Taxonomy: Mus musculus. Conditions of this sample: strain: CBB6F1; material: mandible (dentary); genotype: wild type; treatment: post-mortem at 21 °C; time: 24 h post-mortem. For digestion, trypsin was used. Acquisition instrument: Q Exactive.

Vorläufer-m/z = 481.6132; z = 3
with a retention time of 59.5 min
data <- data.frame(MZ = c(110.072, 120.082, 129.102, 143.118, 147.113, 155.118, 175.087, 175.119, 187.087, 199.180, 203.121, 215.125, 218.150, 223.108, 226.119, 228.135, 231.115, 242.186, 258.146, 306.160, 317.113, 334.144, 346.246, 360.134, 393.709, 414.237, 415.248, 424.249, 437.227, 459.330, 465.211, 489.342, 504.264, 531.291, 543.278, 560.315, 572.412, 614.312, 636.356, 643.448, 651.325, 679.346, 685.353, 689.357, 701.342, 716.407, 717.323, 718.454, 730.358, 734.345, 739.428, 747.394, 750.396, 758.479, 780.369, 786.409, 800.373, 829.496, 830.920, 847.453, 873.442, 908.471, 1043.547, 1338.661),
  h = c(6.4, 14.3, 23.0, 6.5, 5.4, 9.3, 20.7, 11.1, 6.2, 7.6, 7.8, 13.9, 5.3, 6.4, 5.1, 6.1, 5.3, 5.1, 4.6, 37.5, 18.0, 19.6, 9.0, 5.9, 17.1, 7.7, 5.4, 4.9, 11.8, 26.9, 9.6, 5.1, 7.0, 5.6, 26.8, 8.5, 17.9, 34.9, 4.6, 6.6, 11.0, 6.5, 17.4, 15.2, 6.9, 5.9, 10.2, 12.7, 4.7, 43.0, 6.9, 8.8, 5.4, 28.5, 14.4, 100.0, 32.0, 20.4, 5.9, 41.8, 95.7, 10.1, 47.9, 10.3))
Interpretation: KAVDEAADALLKAK
Posterior probability: 99%
Alternative assignments: none found
Mods: none
Formula: C63H111N17O21
Theoretical neutral mass: 1441.8140 Da
Mass error: +2.6 ppm
Matched intensity: 24%
Source protein: MICOS complex subunit Mic60 (Immt, Q8CAQ8)
Location: 285-298
Taxon: Mus musculus
Neutral mass: 1441.818 Da
Identified fragments:
129.102	y1-H2O
147.113	y1
218.150	y2
346.246	y3
414.237	b4
459.330	y4
543.278	b5
572.412	y5
614.312	b6
643.448	y6
685.353	b7
758.479	y7
800.373	b8